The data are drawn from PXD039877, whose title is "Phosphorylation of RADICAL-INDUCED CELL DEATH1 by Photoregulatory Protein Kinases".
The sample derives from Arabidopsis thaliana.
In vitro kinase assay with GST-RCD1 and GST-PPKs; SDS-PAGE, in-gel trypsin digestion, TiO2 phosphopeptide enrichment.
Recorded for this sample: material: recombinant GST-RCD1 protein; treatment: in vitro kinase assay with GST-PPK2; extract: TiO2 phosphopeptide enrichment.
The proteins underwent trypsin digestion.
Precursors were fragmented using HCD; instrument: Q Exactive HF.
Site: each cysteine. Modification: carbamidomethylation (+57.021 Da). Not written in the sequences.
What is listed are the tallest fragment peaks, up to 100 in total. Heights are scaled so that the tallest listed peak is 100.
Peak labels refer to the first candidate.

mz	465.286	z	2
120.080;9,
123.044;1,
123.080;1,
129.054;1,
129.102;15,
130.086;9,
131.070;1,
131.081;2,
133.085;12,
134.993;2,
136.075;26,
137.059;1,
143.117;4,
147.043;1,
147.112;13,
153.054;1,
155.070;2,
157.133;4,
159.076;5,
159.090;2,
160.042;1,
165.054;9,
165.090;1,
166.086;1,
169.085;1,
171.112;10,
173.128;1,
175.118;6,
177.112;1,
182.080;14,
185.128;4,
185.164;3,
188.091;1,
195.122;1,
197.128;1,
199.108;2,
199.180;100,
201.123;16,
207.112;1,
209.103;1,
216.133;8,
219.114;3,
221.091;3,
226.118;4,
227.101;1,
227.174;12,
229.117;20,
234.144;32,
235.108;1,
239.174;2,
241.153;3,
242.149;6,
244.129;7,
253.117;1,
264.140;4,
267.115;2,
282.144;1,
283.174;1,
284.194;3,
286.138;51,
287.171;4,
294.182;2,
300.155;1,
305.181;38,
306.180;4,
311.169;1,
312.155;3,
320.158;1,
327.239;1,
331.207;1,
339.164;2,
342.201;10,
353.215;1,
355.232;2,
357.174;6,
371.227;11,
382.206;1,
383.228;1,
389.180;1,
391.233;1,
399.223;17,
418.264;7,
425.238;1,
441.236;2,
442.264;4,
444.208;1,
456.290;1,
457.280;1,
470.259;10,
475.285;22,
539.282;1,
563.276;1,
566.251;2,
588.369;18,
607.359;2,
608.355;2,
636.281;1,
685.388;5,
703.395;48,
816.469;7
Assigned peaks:
147.112	y1 +K
234.144	y2 +S
305.181	y3 +A
418.264	y4 +L
475.285	y5 +G
588.369	y6 +L
703.395	y7 +D
227.174	b2 +LI
342.201	b3 +D
129.102	y1-H2O
130.086	y1-NH3
216.133	y2-H2O
287.171	y3-H2O
201.123	y4-NH3++
685.388	y7-H2O
199.180	a2
131.081	int(AS-CO)
143.117	int(LG-CO)
157.133	int(LA-CO)
159.076	int(AS)
171.112	int(LG)
185.128	int(LA)
229.117	int(ID)
242.149	int(GLA)
284.194	int(LGL)
286.138	int(DLG)
355.232	int(LGLA)
399.223	int(IDLG)
Best candidate: LIDLGLASK (99%)
Mods: none | Theoretical neutral mass: 928.5593 Da | Intensity explained: 69% | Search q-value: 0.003 | Neutral mass: 928.557 Da | Cleavage: one end was not made by the enzyme